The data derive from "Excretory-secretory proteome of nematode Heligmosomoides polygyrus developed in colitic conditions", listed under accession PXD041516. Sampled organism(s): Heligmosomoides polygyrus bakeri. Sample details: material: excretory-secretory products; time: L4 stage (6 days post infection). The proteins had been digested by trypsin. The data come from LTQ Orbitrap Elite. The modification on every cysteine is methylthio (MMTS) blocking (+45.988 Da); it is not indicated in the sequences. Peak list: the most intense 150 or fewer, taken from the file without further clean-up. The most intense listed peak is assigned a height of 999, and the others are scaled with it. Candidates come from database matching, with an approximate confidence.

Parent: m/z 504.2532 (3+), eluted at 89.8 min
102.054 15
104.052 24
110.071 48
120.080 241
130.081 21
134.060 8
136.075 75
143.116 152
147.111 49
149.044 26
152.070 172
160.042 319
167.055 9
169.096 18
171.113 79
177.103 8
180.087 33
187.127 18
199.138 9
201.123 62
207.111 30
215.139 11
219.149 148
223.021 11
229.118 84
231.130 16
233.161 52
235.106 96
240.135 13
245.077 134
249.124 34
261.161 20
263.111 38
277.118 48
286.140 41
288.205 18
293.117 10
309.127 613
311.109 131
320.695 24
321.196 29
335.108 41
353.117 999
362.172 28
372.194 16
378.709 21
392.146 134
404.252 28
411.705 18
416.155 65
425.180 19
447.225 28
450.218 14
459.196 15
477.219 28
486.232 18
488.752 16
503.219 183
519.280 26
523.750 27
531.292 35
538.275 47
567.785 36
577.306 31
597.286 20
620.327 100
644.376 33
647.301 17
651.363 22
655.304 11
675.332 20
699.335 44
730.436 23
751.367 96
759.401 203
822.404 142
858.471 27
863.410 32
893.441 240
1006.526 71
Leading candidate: IDEFIAAMTDEKK (99%)
Calculated monoisotopic mass: 1509.7385 Da; Matched intensity: 24%; Bond coverage: 11 of 12; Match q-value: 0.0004; Protein: F-BAR domain-containing protein (HPBE_LOCUS9834, A0A3P7ZEG5); Precursor neutral mass: 1509.738 Da
Peak assignments:
mz,ion
147.111,y1+
404.252,y3+
519.280,y4+
620.327,y5+
751.367,y6+
822.404,y7+
411.705,y7++
893.441,y8+
447.225,y8++
1006.526,y9+
577.306,y10++
699.335,y12++
229.118,b2+
201.123,a2+
392.146,internal-DEF
102.054,immonium E
104.052,immonium M
120.080,immonium F